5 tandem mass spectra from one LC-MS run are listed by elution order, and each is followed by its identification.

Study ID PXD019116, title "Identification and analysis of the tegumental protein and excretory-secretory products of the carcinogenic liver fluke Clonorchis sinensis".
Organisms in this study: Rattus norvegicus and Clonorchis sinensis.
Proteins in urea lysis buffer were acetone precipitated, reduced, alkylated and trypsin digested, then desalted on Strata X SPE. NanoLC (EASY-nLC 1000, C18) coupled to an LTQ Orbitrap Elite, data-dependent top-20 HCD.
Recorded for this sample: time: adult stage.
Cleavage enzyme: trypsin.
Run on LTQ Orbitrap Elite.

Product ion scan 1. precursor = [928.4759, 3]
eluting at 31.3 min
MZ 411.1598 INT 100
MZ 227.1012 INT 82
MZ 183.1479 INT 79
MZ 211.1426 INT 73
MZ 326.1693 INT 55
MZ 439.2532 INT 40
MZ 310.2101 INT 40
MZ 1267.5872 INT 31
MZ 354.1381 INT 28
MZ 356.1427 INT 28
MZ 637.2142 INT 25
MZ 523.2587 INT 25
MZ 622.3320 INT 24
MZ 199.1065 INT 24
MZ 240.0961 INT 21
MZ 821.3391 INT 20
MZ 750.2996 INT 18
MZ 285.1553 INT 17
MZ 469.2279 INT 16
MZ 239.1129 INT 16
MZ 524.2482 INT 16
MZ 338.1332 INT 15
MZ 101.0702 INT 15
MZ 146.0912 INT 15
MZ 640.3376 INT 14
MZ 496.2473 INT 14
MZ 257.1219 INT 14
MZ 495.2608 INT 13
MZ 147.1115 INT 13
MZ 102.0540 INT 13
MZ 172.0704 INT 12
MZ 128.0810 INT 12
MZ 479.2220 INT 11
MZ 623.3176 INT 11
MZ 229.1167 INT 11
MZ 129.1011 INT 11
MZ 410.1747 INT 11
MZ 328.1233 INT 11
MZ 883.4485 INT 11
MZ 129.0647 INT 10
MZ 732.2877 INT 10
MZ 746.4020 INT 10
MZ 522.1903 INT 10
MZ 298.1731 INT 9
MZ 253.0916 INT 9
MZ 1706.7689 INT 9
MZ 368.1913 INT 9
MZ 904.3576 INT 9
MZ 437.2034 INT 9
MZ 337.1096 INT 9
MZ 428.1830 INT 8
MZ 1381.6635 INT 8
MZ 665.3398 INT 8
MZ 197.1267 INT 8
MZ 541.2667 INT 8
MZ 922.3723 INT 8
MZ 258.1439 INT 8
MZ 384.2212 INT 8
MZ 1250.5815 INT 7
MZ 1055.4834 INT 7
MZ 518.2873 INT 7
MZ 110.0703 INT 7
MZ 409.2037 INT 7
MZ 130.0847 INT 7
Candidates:
1) QQNGLVPIVEPEVLPDGDHDLATAQK (confidence 90%)
Monoisotopic mass: 2782.4137 Da | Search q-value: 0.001
Assigned peaks: 411.1598 [b4-NH3], 326.1693 [int(VEP)], 439.2532 [int(PIVE)], 310.2101 [int(LVP)], 1267.5872 [y12], 354.1381 [b3-NH3], 356.1427 [int(EPE)], 637.2142 [int(PDGDHD)], 523.2587 [b5-H2O], 622.3320 [b6-H2O], 240.0961 [b2-NH3], 285.1553 [int(NGL)], 239.1129 [b2-H2O], 524.2482 [b5-NH3], 338.1332 [int(EPE-H2O)], 101.0702 [a1], 640.3376 [b6], 257.1219 [b2], 147.1115 [y1], 102.0540 [immonium E], 623.3176 [b6-NH3], 129.1011 [y1-H2O], 410.1747 [b4-H2O], 883.4485 [y8], 746.4020 [y7], 522.1903 [int(PDGDH)], 428.1830 [b4], 665.3398 [int(PIVEPE)], 541.2667 [b5], 258.1439 [y2-NH3], 384.2212 [int(NGLV)], 1250.5815 [y12-NH3], 1055.4834 [y10], 518.2873 [y5], 110.0703 [immonium H], 130.0847 [y1-NH3]

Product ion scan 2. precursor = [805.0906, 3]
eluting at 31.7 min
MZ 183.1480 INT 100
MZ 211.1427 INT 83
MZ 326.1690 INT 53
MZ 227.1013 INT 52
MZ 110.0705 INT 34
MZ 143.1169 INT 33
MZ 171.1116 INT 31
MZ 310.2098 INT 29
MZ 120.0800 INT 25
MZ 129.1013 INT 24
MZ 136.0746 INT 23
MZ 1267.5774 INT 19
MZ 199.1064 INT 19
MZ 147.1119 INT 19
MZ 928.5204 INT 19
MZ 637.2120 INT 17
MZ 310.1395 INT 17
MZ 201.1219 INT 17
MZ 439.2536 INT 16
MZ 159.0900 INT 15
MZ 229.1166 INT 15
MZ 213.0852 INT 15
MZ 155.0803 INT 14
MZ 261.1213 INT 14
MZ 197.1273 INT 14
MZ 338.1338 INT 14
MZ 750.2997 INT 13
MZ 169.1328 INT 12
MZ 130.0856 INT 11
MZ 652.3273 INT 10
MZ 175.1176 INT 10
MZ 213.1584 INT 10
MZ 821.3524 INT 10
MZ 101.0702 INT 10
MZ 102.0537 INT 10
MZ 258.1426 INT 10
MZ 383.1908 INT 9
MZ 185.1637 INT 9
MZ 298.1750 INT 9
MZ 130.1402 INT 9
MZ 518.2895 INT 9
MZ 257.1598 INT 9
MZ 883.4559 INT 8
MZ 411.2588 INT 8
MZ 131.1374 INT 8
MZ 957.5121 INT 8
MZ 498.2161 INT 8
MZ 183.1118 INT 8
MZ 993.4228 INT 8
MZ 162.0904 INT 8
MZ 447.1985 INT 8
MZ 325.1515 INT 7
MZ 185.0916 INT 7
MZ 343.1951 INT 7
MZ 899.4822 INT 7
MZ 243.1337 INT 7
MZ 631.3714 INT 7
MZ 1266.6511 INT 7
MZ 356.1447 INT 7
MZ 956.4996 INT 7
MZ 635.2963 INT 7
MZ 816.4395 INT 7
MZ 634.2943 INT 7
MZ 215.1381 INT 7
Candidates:
1) GLVPIVEPEVLPDGDHDLATAQK (confidence 90%)
Monoisotopic mass: 2412.2537 Da | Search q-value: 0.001
Assigned peaks: 110.0705 [immonium H], 143.1169 [a2], 171.1116 [b2], 129.1013 [y1-H2O], 1267.5774 [y12], 147.1119 [y1], 130.0856 [y1-NH3], 101.0702 [immonium Q], 102.0537 [immonium E], 258.1426 [y2-NH3], 518.2895 [y5], 257.1598 [y2-H2O], 883.4559 [y8], 631.3714 [y6], 634.2943 [y12^2]

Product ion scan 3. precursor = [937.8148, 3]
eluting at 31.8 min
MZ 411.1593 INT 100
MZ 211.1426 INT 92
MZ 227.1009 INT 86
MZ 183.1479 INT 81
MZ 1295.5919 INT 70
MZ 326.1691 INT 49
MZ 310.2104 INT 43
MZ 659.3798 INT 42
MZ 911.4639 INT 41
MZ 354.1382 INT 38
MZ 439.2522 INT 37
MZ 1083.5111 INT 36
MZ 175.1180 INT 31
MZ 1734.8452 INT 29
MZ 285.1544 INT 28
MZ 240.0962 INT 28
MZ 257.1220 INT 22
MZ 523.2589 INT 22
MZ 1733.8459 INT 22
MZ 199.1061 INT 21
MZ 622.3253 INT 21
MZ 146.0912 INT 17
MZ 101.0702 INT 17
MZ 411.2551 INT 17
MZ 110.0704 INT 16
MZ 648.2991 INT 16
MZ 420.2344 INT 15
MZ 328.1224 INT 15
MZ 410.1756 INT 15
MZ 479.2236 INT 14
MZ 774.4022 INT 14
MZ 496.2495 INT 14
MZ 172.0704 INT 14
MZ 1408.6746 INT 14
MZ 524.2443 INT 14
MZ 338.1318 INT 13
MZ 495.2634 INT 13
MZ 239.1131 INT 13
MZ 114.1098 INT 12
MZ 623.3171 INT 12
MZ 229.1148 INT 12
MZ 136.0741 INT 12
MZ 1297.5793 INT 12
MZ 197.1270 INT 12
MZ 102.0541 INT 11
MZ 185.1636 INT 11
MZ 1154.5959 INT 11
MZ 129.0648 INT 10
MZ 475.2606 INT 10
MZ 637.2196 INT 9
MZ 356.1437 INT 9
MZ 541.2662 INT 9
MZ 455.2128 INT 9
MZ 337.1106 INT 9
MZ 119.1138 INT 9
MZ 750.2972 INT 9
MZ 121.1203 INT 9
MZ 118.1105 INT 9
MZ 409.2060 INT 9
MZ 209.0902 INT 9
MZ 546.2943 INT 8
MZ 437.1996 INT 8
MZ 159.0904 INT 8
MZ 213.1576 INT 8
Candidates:
1) QQNGLVPIVEPEVLPDGDHDLATAQR (confidence 90%)
Monoisotopic mass: 2810.4199 Da | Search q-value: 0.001
Assigned peaks: 411.1593 [b4-NH3], 211.1426 [int(PI)], 227.1009 [int(EP)], 183.1479 [int(PI-CO)], 1295.5919 [y12], 326.1691 [int(VEP)], 310.2104 [int(LVP)], 659.3798 [y6], 911.4639 [y8], 354.1382 [b3-NH3], 439.2522 [int(PIVE)], 1083.5111 [y10], 175.1180 [y1], 1734.8452 [y16 M+1], 285.1544 [int(NGL)], 240.0962 [b2-NH3], 257.1220 [b2], 523.2589 [b5-H2O], 1733.8459 [y16], 199.1061 [int(EP-CO)], 622.3253 [b6-H2O], 101.0702 [a1], 110.0704 [immonium H], 648.2991 [y12^2], 410.1756 [b4-H2O], 774.4022 [y7], 172.0704 [int(NG)], 1408.6746 [y13], 524.2443 [b5-NH3], 338.1318 [int(EPE-H2O)], 239.1131 [b2-H2O], 623.3171 [b6-NH3], 229.1148 [int(VE)], 197.1270 [int(VP)], 102.0541 [immonium E], 185.1636 [int(LV-CO)], 475.2606 [y4], 637.2196 [int(PDGDHD)], 356.1437 [int(EPE)], 541.2662 [b5], 455.2128 [int(VEPE)], 209.0902 [int(EP-H2O)], 546.2943 [y5], 213.1576 [int(LV)]

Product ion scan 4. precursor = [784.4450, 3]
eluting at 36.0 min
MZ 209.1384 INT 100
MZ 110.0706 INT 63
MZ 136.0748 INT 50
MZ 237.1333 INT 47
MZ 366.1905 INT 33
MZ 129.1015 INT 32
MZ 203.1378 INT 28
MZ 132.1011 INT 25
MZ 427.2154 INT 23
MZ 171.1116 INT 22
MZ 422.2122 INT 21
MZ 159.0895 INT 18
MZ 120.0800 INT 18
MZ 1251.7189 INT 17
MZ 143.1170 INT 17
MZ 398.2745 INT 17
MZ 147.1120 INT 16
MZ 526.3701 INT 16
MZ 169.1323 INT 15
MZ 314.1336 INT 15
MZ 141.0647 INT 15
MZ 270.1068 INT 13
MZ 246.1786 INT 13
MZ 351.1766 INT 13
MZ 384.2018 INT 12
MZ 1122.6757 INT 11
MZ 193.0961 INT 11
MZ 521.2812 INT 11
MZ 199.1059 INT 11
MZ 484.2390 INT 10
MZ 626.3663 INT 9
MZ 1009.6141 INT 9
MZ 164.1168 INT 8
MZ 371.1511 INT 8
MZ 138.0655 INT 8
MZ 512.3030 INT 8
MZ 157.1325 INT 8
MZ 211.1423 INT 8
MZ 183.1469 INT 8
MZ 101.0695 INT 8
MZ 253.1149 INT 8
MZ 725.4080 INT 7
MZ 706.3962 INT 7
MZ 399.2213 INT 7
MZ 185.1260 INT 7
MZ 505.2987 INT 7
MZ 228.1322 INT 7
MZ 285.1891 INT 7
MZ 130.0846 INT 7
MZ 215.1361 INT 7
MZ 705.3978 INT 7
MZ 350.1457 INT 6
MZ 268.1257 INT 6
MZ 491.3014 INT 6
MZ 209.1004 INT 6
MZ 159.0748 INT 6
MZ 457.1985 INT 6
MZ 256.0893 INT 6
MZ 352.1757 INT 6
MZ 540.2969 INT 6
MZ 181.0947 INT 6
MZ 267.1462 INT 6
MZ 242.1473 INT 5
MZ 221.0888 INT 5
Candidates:
1) KGVLKPGDTLIEPTSGNTGLGLAL (confidence 90%)
Monoisotopic mass: 2350.3108 Da | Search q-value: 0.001
Assigned peaks: 203.1378 [y2], 132.1011 [y1], 1251.7189 [b12], 398.2745 [b4], 526.3701 [b5], 1122.6757 [b11], 626.3663 [b12^2], 1009.6141 [b10], 725.4080 [b14^2], 185.1260 [y2-H2O], 505.2987 [b10^2], 285.1891 [b3]

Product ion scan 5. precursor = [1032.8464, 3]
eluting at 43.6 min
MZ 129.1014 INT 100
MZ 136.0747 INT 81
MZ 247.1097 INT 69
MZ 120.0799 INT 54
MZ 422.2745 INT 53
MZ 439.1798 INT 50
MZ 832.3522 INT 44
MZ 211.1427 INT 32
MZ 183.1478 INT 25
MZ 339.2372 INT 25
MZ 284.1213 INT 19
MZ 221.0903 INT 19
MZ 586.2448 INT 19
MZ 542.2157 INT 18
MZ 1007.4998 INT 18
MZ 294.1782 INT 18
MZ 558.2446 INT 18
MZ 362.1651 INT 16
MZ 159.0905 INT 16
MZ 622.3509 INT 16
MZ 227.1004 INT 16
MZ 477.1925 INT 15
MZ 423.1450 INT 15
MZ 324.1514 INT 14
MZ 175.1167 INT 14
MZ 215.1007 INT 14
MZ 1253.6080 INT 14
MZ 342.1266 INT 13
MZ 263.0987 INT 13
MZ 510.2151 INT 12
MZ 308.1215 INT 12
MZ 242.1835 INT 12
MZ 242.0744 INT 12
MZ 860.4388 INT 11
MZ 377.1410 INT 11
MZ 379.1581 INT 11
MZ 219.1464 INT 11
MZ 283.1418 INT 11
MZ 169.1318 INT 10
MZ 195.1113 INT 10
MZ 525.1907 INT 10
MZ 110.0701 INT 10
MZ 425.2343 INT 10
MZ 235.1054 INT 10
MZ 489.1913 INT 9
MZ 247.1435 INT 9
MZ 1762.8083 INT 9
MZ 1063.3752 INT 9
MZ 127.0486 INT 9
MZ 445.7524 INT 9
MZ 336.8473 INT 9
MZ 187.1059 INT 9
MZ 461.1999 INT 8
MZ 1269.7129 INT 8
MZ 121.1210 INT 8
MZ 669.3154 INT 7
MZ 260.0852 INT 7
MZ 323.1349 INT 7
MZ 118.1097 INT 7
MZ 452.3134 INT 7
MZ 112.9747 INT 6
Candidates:
1) YGSDFVDVIPLKPGEPEPPVKPPEDFPM (confidence 90%)
Monoisotopic mass: 3095.5202 Da | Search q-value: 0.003
Assigned peaks: 136.0747 [immonium Y], 247.1097 [y2], 120.0799 [immonium F], 422.2745 [int(PPVK)], 439.1798 [int(PPED)], 832.3522 [y7], 339.2372 [int(PLK)], 284.1213 [int(PGE)], 221.0903 [b2], 586.2448 [int(PPEDF)], 294.1782 [int(PPV)], 362.1651 [int(DFV)], 622.3509 [int(PLKPGE)], 477.1925 [int(DFVD)], 423.1450 [b4], 324.1514 [int(PEP)], 1253.6080 [y11], 342.1266 [int(PED)], 510.2151 [int(PGEPE)], 308.1215 [b3], 242.0744 [int(GSD-H2O)], 425.2343 [int(DVIP)], 489.1913 [int(PEDF)], 1762.8083 [y16], 260.0852 [int(GSD)]